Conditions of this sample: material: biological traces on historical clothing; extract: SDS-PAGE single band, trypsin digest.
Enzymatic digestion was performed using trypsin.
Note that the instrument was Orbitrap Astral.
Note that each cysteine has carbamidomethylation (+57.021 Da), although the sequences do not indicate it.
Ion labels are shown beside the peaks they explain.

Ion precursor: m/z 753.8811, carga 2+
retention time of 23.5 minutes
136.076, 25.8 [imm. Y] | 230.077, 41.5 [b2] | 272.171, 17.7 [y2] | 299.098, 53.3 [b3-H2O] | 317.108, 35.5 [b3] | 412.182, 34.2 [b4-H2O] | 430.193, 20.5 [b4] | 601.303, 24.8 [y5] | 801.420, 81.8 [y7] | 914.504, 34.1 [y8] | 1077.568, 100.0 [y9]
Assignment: NDSIYLSIQNSPR
Reliability: 99%
Close rivals: none
PTMs: none | Formula: C64H103N19O23 | Precursor mass error: +0.2 ppm | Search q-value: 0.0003 | Neutral mass: 1505.748 Da